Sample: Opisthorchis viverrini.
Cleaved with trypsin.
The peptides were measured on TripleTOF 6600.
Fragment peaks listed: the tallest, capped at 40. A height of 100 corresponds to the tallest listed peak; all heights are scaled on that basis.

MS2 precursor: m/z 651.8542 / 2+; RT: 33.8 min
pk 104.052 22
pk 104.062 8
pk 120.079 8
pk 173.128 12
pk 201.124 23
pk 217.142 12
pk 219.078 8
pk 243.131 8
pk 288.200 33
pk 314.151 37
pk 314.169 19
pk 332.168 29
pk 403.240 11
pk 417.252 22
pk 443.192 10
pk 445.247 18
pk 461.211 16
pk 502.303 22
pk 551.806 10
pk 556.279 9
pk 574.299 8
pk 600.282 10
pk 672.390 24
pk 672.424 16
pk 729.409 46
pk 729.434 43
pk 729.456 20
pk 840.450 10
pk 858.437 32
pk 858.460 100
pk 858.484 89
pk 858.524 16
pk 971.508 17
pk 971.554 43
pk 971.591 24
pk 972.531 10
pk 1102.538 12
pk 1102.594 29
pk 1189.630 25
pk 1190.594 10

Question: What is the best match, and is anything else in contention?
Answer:
1. ISMIEGGLVDLR, 0.99

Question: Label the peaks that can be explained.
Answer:
M immonium 104.052
a2 173.128
b2 201.124
y2 288.200
b3-H2O 314.151
b3 332.168
y3 403.240
a4 417.252
b4 445.247
int SMIE 461.211
y4 502.303
y10 2+ 551.806
b5-H2O 556.279
b5 574.299
y7 729.434
y8-H2O 840.450
y8 858.460
y9 971.554
y10 1102.594
y11 1189.630

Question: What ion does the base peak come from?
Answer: m/z 858.460 is due to y8, that is, the last 8 residues (EGGLVDLR), charge 1+.

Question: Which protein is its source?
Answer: glutathione transferase (T265_04264, A0A075A0L0), residues 126 to 137; number of other genes with the same peptide: 1.

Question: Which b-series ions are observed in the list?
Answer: b2, b3, b4 and b5.

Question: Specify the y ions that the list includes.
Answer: y2, y3, y4, y7, y8, y9, y10 and y11.